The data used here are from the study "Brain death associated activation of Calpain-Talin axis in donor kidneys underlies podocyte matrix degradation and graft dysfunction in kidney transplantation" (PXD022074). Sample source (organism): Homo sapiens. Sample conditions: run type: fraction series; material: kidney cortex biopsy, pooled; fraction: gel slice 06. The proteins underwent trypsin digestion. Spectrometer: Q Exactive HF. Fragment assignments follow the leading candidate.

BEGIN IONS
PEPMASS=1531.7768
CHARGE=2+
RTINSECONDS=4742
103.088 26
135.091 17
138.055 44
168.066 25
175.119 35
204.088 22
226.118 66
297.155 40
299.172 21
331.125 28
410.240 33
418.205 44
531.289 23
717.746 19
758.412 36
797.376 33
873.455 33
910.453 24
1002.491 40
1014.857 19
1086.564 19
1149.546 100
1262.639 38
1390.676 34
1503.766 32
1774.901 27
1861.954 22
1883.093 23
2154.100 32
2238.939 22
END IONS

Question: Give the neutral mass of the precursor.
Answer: That works out to 3061.539 Da: (m/z − 1.00728) × 2.

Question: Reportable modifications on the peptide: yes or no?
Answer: Negative.

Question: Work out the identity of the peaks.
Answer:
175.119 → y1 +R
418.205 → y3 +NE
531.289 → y4 +L
758.412 → y6 +NL
873.455 → y7 +D
1002.491 → y8 +E
1149.546 → y9 +F
1262.639 → y10 +I
1390.676 → y11 +Q
1503.766 → y12 +L
1774.901 → y15 +GTL
1861.954 → y16 +S
299.172 → b3 +GIQ
797.376 → b8
910.453 → b9 +L
226.118 → int. PQ
297.155 → int. PQA
331.125 → int. QSD
410.240 → int. PQAL

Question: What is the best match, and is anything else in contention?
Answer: GIQSDPQALGSFSGTLLQIFEDNLLNER
Reliability: high
Other contenders: none

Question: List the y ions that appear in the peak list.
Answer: y1, y3, y4, y6, y7, y8, y9, y10, y11, y12, y15 and y16.

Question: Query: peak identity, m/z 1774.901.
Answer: At m/z 1774.901 the ion is y15, which denotes the last 15 residues (GTLLQIFEDNLLNER), charge 1+.